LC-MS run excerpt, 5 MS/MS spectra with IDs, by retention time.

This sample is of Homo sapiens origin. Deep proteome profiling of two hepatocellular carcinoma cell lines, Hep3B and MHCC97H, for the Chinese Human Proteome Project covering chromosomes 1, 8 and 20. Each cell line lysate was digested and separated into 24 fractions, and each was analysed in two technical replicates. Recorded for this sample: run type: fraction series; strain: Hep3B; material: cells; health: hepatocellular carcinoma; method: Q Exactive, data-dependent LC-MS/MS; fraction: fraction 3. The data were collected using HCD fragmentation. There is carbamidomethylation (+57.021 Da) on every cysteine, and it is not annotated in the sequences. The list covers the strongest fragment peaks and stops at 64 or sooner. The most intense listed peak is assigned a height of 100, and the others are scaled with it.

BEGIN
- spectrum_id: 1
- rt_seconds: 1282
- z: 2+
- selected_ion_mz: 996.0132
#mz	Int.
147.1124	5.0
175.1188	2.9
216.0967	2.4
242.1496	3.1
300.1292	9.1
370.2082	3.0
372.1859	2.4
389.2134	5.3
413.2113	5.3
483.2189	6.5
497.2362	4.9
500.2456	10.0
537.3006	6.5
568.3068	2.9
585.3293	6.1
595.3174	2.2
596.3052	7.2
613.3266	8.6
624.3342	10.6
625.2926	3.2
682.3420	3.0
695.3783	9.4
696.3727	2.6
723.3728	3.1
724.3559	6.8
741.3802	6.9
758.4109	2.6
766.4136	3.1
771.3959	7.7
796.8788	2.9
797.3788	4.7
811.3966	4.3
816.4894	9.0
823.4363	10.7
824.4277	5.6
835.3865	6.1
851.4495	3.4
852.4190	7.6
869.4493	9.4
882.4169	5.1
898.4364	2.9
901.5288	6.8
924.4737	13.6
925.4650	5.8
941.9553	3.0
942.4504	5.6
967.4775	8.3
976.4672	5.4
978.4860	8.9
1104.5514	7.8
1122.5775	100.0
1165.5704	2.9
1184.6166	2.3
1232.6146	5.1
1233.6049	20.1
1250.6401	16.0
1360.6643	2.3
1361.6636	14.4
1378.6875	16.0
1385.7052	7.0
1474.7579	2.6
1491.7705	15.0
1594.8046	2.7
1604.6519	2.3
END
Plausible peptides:
- VTNGQLQQPTTGAASGGYIK (prob. 99%)
Cleavages seen: 12 of 19 | Taxon: Homo sapiens | Observed mass: 1990.012 Da | Order not fixed by the main ion series: V1-G4, P9-T10, G16-I19
Explained peaks: 147.1124: y1 | 537.3006: y5 | 624.3342: y6 | 695.3783: y7 | 766.4136: y8 | 823.4363: y9 | 924.4737: y10 | 1122.5775: y12 | 1250.6401: y13 | 1378.6875: y14 | 1491.7705: y15 | 372.1859: b4 | 500.2456: b5 | 613.3266: b6 | 741.3802: b7 | 869.4493: b8 | 1104.5514: y12-H2O | 1232.6146: y13-H2O | 1233.6049: y13-NH3 | 1360.6643: y14-H2O | 1361.6636: y14-NH3 | 1474.7579: y15-NH3 | 483.2189: b5-NH3 | 595.3174: b6-H2O | 596.3052: b6-NH3 | 723.3728: b7-H2O | 724.3559: b7-NH3 | 851.4495: b8-H2O | 852.4190: b8-NH3 | 216.0967: int TN | 242.1496: int QL | 300.1292: int NGQ | 370.2082: int QLQ | 413.2113: int NGQL

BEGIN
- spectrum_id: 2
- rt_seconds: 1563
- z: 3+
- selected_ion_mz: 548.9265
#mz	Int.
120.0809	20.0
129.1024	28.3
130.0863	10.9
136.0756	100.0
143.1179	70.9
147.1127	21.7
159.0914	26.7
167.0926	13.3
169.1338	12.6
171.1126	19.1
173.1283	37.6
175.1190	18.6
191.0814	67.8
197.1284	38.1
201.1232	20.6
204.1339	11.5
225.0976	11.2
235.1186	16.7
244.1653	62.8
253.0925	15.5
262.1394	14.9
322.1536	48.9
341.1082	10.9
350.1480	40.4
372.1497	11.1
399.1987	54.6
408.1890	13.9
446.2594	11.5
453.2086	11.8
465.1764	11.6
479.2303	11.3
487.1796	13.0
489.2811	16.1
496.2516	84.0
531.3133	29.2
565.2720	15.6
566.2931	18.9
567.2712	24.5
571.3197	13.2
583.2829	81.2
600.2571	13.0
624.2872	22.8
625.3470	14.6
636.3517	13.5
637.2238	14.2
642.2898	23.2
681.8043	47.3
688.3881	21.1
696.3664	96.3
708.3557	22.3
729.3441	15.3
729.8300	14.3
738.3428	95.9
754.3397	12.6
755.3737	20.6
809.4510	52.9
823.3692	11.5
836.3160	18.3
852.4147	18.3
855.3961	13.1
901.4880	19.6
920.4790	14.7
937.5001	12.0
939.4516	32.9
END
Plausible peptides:
- YWDN(deam)GAQIISPHDK (prob. 98%)
Cleavages seen: 11 of 13 | Taxon: Homo sapiens | Observed mass: 1643.758 Da | Order not fixed by the main ion series: Y1-W2, N4-G5
Explained peaks: 147.1127: y1 | 262.1394: y2 | 399.1987: y3 | 496.2516: y4 | 583.2829: y5 | 696.3664: y6 | 809.4510: y7 | 937.5001: y8 | 350.1480: b2 | 465.1764: b3 | 637.2238: b5 | 836.3160: b7 | 129.1024: y1-H2O | 130.0863: y1-NH3 | 565.2720: y5-H2O | 920.4790: y8-NH3 | 322.1536: a2 | 173.1283: int IS-CO | 201.1232: int IS | 225.0976: int HD-CO | 235.1186: int PH | 253.0925: int HD | 372.1497: int N(deam)GAQ | 136.0756: immonium Y | 159.0914: immonium W

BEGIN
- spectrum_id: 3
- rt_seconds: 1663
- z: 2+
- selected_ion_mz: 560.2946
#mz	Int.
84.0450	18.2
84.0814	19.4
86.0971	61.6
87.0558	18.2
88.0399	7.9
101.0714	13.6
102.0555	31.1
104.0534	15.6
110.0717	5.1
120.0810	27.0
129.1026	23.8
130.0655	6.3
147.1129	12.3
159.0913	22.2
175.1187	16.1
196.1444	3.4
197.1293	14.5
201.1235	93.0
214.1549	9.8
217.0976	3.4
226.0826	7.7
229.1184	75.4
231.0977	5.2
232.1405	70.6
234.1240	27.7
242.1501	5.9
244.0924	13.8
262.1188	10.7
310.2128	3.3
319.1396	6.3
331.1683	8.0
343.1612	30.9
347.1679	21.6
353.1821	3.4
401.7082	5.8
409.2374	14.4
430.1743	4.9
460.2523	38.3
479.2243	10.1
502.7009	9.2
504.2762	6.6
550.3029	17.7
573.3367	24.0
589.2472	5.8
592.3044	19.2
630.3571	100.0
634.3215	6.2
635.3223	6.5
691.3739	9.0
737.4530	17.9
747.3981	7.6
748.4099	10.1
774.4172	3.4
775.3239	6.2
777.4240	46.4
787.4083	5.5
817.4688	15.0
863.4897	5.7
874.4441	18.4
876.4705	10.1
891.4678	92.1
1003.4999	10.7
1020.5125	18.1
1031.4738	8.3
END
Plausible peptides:
- VENFGLIDGR (prob. 99%)
Cleavages seen: 9 of 9 | Taxon: Homo sapiens | Observed mass: 1118.575 Da | Order not fixed by the main ion series: none
Explained peaks: 175.1187: y1 | 232.1405: y2 | 347.1679: y3 | 460.2523: y4 | 573.3367: y5 | 630.3571: y6 | 777.4240: y7 | 891.4678: y8 | 1020.5125: y9 | 229.1184: b2 | 343.1612: b3 | 874.4441: y8-NH3 | 201.1235: a2 | 226.0826: int EN-H2O | 234.1240: int NF-CO | 244.0924: int EN | 262.1188: int NF | 319.1396: int NFG | 84.0450: immonium E-H2O | 86.0971: immonium L/I | 87.0558: immonium N | 88.0399: immonium D | 102.0555: immonium E | 120.0810: immonium F

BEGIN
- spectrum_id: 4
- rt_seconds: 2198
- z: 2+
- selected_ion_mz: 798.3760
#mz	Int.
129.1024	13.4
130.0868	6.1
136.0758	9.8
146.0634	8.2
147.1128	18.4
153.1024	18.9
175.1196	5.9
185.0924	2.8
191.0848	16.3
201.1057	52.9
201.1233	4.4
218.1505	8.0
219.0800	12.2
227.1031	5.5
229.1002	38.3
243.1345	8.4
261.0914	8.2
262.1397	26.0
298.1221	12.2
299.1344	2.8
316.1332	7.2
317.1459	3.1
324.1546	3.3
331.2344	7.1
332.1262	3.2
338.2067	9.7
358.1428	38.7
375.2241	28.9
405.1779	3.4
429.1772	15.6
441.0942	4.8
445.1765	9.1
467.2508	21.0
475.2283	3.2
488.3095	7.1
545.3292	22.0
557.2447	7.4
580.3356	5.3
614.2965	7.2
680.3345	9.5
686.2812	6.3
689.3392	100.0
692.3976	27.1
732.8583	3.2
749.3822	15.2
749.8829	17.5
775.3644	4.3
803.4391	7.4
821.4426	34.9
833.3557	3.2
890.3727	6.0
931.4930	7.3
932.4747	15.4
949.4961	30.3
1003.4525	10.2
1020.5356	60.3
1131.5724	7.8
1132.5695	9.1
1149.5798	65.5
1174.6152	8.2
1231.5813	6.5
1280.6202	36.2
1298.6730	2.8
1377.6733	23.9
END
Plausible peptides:
- MSPMEAQEFGILDK (prob. 99%)
Cleavages seen: 13 of 13 | Taxon: Homo sapiens | Observed mass: 1594.737 Da | Order not fixed by the main ion series: none
Explained peaks: 147.1128: y1 | 262.1397: y2 | 375.2241: y3 | 488.3095: y4 | 545.3292: y5 | 692.3976: y6 | 821.4426: y7 | 949.4961: y8 | 1020.5356: y9 | 1149.5798: y10 | 1280.6202: y11 | 1377.6733: y12 | 689.3392: y12++ | 732.8583: y13++ | 219.0800: b2 | 316.1332: b3 | 129.1024: y1-H2O | 130.0868: y1-NH3 | 931.4930: y8-H2O | 932.4747: y8-NH3 | 1131.5724: y10-H2O | 680.3345: y12-H2O++ | 298.1221: b3-H2O | 191.0848: a2 | 185.0924: int SP | 201.1057: int PM-CO | 229.1002: int PM | 261.0914: int ME | 332.1262: int MEA | 358.1428: int PME | 405.1779: int QEF | 429.1772: int PMEA | 445.1765: int SPME | 686.2812: int PMEAQE | 1132.5695: y10-H2O 13C

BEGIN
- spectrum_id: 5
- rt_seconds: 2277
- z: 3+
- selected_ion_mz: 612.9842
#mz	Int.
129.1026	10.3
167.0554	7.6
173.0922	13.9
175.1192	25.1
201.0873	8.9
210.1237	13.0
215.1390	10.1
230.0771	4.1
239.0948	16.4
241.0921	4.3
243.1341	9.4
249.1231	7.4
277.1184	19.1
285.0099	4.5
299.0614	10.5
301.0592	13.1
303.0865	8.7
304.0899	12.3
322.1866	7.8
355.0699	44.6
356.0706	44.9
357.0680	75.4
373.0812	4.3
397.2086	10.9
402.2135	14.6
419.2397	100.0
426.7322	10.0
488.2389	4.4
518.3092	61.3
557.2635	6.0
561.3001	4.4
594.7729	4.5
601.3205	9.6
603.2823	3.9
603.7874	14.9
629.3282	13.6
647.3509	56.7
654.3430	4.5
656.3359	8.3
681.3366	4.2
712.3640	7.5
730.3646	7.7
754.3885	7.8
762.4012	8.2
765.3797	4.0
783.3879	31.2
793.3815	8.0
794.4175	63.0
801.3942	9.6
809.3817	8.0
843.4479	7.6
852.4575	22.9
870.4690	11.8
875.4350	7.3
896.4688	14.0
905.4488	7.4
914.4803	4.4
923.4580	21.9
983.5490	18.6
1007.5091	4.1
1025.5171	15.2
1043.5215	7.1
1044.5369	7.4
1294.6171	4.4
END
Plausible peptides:
- EALTKEELEFEVPFR (prob. 99%)
Cleavages seen: 11 of 14 | Taxon: Homo sapiens | Observed mass: 1835.931 Da | Order not fixed by the main ion series: E1-A2, T4-K5
Explained peaks: 175.1192: y1 | 322.1866: y2 | 419.2397: y3 | 210.1237: y3++ | 518.3092: y4 | 647.3509: y5 | 794.4175: y6 | 923.4580: y7 | 1294.6171: y10 | 762.4012: y12++ | 201.0873: b2 | 801.3942: b7 | 914.4803: b8 | 1043.5215: b9 | 402.2135: y3-NH3 | 905.4488: y7-H2O | 397.2086: b4-H2O | 654.3430: b6-H2O | 783.3879: b7-H2O | 896.4688: b8-H2O | 1025.5171: b9-H2O | 173.0922: a2 | 215.1390: int LT | 243.1341: int EL | 249.1231: int EF-CO | 277.1184: int EF